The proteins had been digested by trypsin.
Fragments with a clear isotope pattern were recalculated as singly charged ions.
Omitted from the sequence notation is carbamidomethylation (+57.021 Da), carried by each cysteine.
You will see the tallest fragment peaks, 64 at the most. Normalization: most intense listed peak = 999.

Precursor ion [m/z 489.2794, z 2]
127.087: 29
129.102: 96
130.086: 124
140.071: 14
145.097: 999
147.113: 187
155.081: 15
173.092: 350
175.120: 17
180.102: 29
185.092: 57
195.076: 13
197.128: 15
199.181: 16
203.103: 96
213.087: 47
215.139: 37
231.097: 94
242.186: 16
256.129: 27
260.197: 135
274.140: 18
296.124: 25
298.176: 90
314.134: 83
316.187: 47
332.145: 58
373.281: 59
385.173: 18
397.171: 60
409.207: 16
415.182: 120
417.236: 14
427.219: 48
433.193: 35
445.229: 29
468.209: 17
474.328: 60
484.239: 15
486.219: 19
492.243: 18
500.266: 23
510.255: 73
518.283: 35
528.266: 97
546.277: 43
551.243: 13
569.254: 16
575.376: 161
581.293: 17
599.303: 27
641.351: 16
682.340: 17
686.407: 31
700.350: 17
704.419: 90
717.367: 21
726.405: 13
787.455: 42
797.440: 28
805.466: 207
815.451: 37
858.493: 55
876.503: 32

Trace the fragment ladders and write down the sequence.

For the precursor at m/z 489.2794 in charge state 2+, the neutral mass is 976.544 Da.

Reading from the C-terminal end, the y series starts at water plus a proton (19.018):
y1 147.113: +128.095 = K
y2 260.197: +113.084 = L/I
y3 373.281: +113.084 = L/I
y4 474.328: +101.047 = T
y5 575.376: +101.048 = T
y6 704.419: +129.043 = E
y7 805.466: +101.047 = T
y8 876.503: +71.037 = A
Step from the last y ion to MH+: 101.05 = T

Take a proton (1.007) as the start and read the b series from the N-terminus:
b2 173.092: +172.085 = a gap that fits A + T (order open)
b3 274.140: +101.048 = T

TATETTLIK, calculated mass 976.544 Da, is the peptide that was matched. Note that the steps do not separate L from I.

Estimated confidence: 0.99
Identified fragments: 129.10 is y1-H2O | 130.09 is y1-NH3 | 145.10 is a2 | 147.11 is y1 | 155.08 is b2-H2O | 173.09 is b2 | 185.09 is internal TT-H2O | 197.13 is internal TL-H2O | 203.10 is internal TT | 213.09 is internal TE-H2O | 215.14 is internal TL | 231.10 is internal TE | 242.19 is y2-H2O | 256.13 is b3-H2O | 260.20 is y2 | 274.14 is b3 | 298.18 is internal TTL-H2O | 314.13 is internal TET-H2O | 316.19 is internal TTL | 332.15 is internal TET | 373.28 is y3 | 385.17 is b4-H2O | 433.19 is internal TETT | 445.23 is internal ETTL | 474.33 is y4 | 486.22 is b5-H2O | 575.38 is y5 | 686.41 is y6-H2O | 700.35 is b7-H2O | 704.42 is y6 | 787.46 is y7-H2O | 805.47 is y7 | 858.49 is y8-H2O | 876.50 is y8